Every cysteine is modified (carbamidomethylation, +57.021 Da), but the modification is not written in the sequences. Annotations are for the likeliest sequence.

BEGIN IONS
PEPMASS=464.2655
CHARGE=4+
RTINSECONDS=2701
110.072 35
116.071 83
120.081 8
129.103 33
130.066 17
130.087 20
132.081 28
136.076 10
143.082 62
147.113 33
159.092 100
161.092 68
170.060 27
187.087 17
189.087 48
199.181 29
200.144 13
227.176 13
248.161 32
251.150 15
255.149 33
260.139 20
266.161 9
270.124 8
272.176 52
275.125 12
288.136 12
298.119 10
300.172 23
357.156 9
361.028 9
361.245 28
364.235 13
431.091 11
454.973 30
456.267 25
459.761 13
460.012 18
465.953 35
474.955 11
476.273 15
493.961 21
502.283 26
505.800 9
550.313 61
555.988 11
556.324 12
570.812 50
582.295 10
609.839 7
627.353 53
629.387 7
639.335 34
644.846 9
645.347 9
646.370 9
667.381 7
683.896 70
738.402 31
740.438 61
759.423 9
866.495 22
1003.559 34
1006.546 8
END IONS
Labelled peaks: 110.072 = imm(H); 116.071 = y2-NH3++; 129.103 = y1-H2O+; 130.087 = y1-NH3+; 136.076 = imm(Y); 147.113 = y1+; 159.092 = imm(W); 161.092 = a2+; 189.087 = b2+; 199.181 = LI-CO internal; 227.176 = LI internal; 248.161 = y2+; 251.150 = LH internal; 260.139 = TW-CO internal; 266.161 = HK internal; 270.124 = TW-H2O internal; 272.176 = WL-CO internal; 275.125 = HH internal; 288.136 = TW internal; 300.172 = WL internal; 357.156 = b3-H2O+; 361.245 = y3+; 364.235 = ILH internal; 456.267 = y11+++; 459.761 = p-H2O++++; 460.012 = p-H2O++++ isotope; 476.273 = y4+; 493.961 = y12+++; 502.283 = y8++; 555.988 = y13+++; 556.324 = y13+++ isotope; 570.812 = y9++; 627.353 = y10++; 639.335 = y5+; 683.896 = y11++; 738.402 = y6+; 740.438 = y12++; 866.495 = y7+; 1003.559 = y8+
Candidates:
1. STWLILHHKVYDLTK (confidence 90%)
PTMs: none
Calculated monoisotopic mass: 1853.0200 Da
Bonds covered: 13 of 14
Source protein: Cytochrome b5 (CYB5A, P00167)
Position in protein: 25-39
Taxon: Homo sapiens
Measured neutral mass: 1853.033 Da

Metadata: Source organism: Homo sapiens. Digestion protease: trypsin. Ion dissociation was performed by HCD.